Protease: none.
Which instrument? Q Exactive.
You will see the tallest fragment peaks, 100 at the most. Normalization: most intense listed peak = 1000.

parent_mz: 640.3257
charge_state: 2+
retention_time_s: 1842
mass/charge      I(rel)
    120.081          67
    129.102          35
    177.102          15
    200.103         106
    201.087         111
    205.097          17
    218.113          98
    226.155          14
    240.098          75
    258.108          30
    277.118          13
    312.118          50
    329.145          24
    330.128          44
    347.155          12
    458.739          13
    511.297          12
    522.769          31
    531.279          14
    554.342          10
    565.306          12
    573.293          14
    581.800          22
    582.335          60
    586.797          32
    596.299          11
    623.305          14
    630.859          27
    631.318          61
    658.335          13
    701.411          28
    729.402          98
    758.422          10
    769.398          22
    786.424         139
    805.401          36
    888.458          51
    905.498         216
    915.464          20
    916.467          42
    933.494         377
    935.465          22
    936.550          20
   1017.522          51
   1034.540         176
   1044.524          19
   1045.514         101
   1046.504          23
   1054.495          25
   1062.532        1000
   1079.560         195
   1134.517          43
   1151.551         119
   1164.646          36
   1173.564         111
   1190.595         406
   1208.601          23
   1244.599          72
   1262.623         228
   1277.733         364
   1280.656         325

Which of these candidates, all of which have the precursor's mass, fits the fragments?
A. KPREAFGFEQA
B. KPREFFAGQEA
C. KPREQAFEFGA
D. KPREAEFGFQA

Option: A; peptide: KPREAFGFEQA. A count of matched b and y ions gives 12 for A, 8 for B, 5 for C and 9 for D.

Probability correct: 99%
Ions assigned: 120.081 is imm(F) | 177.102 is internal-FG-CO | 200.103 is y2-H2O+ | 201.087 is y2-NH3+ | 205.097 is internal-FG | 218.113 is y2+ | 226.155 is b2+ | 240.098 is internal-EQ-H2O | 258.108 is internal-EQ | 277.118 is internal-FE | 329.145 is y3-H2O+ | 330.128 is y3-NH3+ | 347.155 is y3+ | 458.739 is b8-NH3++ | 511.297 is b4+ | 522.769 is b9-H2O++ | 554.342 is a5+ | 565.306 is b5-NH3+ | 582.335 is b5+ | 586.797 is b10-H2O++ | 631.318 is precursor-H2O++ | 701.411 is a6+ | 729.402 is b6+ | 769.398 is b7-NH3+ | 786.424 is b7+ | 905.498 is a8+ | 916.467 is b8-NH3+ | 933.494 is b8+ | 1034.540 is a9+ | 1044.524 is b9-H2O+ | 1045.514 is b9-NH3+ | 1054.495 is y9+ | 1062.532 is b9+ | 1134.517 is y10-NH3+ | 1151.551 is y10+ | 1173.564 is b10-NH3+ | 1190.595 is b10+